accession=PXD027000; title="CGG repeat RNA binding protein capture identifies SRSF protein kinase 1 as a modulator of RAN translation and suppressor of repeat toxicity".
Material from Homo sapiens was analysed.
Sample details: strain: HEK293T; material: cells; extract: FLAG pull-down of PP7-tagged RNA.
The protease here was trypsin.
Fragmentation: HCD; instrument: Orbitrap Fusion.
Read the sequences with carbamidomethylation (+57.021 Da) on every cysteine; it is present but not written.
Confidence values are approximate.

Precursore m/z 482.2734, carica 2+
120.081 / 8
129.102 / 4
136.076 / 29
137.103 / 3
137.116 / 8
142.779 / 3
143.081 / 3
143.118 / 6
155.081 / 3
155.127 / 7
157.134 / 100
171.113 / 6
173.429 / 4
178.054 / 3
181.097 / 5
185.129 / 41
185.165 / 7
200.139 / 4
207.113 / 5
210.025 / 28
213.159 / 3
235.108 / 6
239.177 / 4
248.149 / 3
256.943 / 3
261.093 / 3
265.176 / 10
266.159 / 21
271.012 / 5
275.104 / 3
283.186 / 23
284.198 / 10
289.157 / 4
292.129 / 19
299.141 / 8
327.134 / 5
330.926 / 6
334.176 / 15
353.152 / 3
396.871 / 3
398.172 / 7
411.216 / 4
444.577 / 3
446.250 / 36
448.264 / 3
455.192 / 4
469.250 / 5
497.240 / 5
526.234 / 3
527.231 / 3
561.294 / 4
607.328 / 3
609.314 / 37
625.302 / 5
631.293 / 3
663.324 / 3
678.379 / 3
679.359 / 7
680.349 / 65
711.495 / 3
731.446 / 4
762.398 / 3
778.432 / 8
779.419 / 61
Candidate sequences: {"ALVAYYQK[Label:13C(6)15N(2)]": "confident"}
Modified residues: a heavy SILAC label on K8
Precursor error: +0.6 ppm
Matched intensity: 77%
Backbone bonds with an ion: 6 of 7
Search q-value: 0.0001
Source protein: Small ribosomal subunit protein uS9 (RPS16, P62249)
Species: Homo sapiens
Fragment annotation: y(1) = 155.127, y(2) = 283.186, y(3) = 446.250, y(4) = 609.314, y(5) = 680.349, y(6) = 779.419, b(2) = 185.129, b(3) = 284.198, y(1)-H2O = 137.116, y(2)-H2O = 265.176, y(2)-NH3 = 266.159, y(5)-NH3 = 663.324, y(6)-NH3 = 762.398, a(2) = 157.134, VA-CO internal = 143.118, VA internal = 171.113, LV-CO internal = 185.165, AY-CO internal = 207.113, LV internal = 213.159, AY internal = 235.108, YQ internal = 292.129, YY-CO internal = 299.141, YY internal = 327.134, VAY internal = 334.176, AYY internal = 398.172, YYQ internal = 455.192, VAYY internal = 497.240, AYYQ internal = 526.234, immonium Y = 136.076